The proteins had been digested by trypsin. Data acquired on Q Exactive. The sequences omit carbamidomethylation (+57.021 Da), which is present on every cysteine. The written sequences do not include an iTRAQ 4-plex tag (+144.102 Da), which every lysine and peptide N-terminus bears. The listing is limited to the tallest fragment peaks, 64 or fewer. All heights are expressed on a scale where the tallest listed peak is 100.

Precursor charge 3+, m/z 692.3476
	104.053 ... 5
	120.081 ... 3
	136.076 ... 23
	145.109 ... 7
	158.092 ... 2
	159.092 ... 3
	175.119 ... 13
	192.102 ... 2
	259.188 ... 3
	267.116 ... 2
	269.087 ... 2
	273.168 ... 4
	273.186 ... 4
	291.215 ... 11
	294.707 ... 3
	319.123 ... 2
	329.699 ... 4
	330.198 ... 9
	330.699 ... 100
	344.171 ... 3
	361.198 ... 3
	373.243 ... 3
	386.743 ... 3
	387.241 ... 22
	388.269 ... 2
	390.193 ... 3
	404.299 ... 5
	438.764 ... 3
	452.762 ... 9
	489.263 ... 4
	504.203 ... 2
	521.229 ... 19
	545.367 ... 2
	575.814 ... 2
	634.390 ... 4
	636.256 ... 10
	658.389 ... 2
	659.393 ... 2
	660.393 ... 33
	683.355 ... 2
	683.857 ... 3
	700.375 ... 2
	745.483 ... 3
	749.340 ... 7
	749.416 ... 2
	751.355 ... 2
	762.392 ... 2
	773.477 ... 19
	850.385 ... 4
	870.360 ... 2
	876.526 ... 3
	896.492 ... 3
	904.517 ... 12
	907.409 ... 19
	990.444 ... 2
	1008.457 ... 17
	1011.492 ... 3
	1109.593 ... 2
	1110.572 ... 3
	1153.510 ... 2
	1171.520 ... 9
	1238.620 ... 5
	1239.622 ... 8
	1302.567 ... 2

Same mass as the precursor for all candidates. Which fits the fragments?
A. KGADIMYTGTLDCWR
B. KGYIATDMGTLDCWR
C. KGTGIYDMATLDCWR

A = KGADIMYTGTLDCWR. Ion matches (b and y): 18 for A, 7 for B and 8 for C.

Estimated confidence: 0.99
Assignments: y1+ (175.119) | y2+ (361.198) | y3+ (521.229) | y4+ (636.256) | y5+ (749.340) | y6+ (850.385) | y7+ (907.409) | y8+ (1008.457) | y9+ (1171.520) | y10+ (1302.567) | b3+ (545.367) | b3++ (273.186) | b4+ (660.393) | b4++ (330.699) | b5+ (773.477) | b5++ (387.241) | b6+ (904.517) | b6++ (452.762) | y1-NH3+ (158.092) | y2-NH3+ (344.171) | y3-NH3+ (504.203) | y8-H2O+ (990.444) | y9-H2O+ (1153.510) | b8-H2O++ (575.814) | a5+ (745.483) | a6+ (876.526) | imm(M) (104.053) | imm(Y) (136.076) | imm(W) (159.092) | whole tag (145.109)